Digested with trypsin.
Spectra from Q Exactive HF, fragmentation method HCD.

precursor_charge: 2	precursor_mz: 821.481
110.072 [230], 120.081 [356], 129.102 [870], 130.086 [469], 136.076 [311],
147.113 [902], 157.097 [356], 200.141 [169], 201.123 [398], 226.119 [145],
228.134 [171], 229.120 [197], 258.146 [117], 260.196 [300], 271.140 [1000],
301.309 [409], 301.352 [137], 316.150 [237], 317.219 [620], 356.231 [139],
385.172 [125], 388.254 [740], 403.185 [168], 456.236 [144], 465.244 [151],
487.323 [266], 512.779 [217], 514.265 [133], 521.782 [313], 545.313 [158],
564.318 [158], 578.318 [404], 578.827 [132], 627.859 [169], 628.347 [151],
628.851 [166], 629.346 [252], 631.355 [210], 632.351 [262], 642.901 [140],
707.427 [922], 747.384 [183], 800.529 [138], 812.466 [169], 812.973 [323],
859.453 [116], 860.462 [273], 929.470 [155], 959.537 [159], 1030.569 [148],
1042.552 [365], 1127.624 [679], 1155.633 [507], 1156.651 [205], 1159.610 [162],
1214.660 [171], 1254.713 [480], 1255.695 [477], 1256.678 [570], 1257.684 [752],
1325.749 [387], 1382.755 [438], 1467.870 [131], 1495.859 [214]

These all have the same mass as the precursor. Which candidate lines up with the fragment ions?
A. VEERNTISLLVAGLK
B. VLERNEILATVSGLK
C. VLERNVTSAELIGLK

Option: A; peptide: VEERNTISLLVAGLK.

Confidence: 99%
Marked peaks: 707.427 is y13++; 147.113 is y1+; 129.102 is y1-H2O+; 388.254 is y4+; 317.219 is y3+; 1155.633 is b10+; 1254.713 is b11+; 130.086 is y1-NH3+; 1382.755 is b13+; 578.318 is b10++; 201.123 is a2+; 1325.749 is b12+; 1042.552 is b9+; 812.973 is p-NH3++; 521.782 is b9++; 260.196 is y2+; 487.323 is y5+; 512.779 is b9-H2O++; 1495.859 is b14+; 229.120 is b2+; 228.134 is internal VAG; 812.466 is p-H2O++; 627.859 is b11++; 929.470 is b8+; 465.244 is b8++; 456.236 is b8-H2O++; 642.901 is y12++; 800.529 is y8+; 514.265 is b4+